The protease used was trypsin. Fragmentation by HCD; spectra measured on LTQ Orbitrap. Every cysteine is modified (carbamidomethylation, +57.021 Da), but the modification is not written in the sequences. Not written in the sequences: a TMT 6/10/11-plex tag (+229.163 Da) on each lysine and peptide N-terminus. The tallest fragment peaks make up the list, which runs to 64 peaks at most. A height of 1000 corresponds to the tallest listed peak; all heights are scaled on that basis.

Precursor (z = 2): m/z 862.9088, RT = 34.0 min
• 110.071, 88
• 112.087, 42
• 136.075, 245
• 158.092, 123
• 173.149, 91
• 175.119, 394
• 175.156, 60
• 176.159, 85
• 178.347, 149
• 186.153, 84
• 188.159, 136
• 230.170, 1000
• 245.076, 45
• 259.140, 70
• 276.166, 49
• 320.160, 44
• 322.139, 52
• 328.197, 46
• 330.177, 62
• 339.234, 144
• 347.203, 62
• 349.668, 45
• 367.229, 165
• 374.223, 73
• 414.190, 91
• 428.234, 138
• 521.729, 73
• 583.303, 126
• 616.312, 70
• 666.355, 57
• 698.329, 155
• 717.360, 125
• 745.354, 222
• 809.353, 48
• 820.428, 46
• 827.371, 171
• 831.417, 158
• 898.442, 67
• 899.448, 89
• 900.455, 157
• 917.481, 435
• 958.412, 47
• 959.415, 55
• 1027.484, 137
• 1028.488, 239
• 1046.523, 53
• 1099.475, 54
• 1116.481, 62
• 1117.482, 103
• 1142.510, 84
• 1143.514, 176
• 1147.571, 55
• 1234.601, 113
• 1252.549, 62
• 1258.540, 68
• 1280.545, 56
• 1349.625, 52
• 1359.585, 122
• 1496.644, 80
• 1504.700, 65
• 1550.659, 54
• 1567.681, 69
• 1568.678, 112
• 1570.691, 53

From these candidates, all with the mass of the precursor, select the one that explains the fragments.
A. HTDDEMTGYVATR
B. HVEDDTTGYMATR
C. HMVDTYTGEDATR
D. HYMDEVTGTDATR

A, HTDDEMTGYVATR. The counts of b and y ions that match are 13 for A, 7 for B, 4 for C and 5 for D.

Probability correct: 99%
Fragment annotation:
m/z 175.119: y1
m/z 276.166: y2
m/z 347.203: y3
m/z 666.355: y6
m/z 898.442: y8
m/z 1027.484: y9
m/z 1142.510: y10
m/z 367.229: b1
m/z 583.303: b3
m/z 698.329: b4
m/z 827.371: b5
m/z 958.412: b6
m/z 1116.481: b8
m/z 158.092: y1-NH3
m/z 259.140: y2-NH3
m/z 330.177: y3-NH3
m/z 809.353: b5-H2O
m/z 339.234: a1
m/z 320.160: int(GYV)
m/z 322.139: int(TGY)
m/z 110.071: H immonium
m/z 112.087: R-NH3 immonium
m/z 136.075: Y immonium
m/z 230.170: whole tag
m/z 959.415: b6 M+1